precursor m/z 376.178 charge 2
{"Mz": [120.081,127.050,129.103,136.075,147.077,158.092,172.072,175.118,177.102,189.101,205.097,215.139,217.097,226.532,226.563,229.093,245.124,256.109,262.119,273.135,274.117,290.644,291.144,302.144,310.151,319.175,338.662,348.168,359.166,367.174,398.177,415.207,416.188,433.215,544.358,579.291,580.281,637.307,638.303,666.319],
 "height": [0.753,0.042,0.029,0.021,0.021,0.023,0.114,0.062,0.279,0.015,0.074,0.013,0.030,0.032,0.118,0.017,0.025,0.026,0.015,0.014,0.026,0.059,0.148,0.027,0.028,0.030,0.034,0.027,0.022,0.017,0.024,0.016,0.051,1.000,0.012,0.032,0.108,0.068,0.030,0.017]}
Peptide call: GGGFGGGSR
Certainty: 99%
Formula: C30H46N12O11 | Calculated mass: 750.3409 Da | Backbone bonds with an ion: 5 of 8 | From protein: Keratin, type I cytoskeletal 9 (KRT9, P35527) | Location: 87-95 | Protein's organism: Homo sapiens | Cleavage: one end was not made by the enzyme
Fragment annotation:
433.22,y5
120.08,imm. F
177.10,internal GF-CO
172.07,b3
580.28,y6
205.10,internal GF
637.31,y7
175.12,y1
290.64,y6(2+)
416.19,y5-NH3
338.66,y8-H2O(2+)
319.18,y3
310.15,y7-H2O(2+)
302.14,y3-NH3
245.12,y2-NH3
158.09,y1-NH3
359.17,y4-NH3
367.17,precursor-H2O(2+)
415.21,y5-H2O
262.12,internal GGF

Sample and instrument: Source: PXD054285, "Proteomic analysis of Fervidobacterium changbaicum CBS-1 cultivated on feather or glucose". Taxon: Fervidobacterium changbaicum. Sample details: strain: CBS-1; genome: CP026721. The proteins had been digested by trypsin. MS instrument: Orbitrap Exploris 480.